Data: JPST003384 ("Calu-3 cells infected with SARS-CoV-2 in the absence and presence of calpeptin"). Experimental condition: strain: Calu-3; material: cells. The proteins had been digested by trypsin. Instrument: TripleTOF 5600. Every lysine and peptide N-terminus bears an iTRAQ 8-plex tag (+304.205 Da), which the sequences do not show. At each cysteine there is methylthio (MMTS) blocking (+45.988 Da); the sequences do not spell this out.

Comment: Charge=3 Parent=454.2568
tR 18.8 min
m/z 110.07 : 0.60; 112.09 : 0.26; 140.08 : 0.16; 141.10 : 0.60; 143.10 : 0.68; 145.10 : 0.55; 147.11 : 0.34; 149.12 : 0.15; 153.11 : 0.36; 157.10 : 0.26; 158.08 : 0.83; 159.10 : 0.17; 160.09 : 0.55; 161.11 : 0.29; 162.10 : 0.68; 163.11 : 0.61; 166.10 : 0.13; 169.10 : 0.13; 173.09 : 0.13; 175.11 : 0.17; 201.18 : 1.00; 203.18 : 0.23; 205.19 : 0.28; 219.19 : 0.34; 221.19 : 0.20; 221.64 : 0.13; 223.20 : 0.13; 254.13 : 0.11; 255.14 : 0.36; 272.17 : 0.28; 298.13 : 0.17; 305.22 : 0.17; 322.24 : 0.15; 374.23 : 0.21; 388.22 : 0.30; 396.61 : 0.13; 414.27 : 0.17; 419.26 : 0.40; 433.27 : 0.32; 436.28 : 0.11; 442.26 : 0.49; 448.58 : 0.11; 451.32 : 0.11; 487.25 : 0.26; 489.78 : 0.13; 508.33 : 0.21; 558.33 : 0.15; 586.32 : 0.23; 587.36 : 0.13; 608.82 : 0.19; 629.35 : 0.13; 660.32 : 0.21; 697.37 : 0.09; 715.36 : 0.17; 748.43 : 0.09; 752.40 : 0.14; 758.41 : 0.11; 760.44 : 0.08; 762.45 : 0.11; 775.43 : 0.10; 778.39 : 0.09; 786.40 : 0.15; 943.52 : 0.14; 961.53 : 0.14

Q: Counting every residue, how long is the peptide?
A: Residues: 9.

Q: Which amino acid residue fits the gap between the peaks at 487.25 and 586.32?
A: Observed difference: 99.07. Matching residue: valine (V). Residue mass: 99.07.

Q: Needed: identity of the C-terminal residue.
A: Arginine (R)

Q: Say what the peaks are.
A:
272.17  y2
487.25  y4
586.32  y5
715.36  y6
786.40  y7
419.26  b1
775.43  b4
388.22  b4 2+
961.53  b6
255.14  y2-NH3
697.37  y6-H2O
558.33  b2-NH3
629.35  b3-NH3
758.41  b4-NH3
943.52  b6-H2O
448.58  precursor-NH3 3+
112.09  imm. R-NH3

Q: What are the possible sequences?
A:
  NRAEVSQPR	0.99

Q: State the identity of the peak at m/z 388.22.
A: Peak at m/z 388.22, assigned b4 2+: the first 4 residues (NRAE), charge 2+.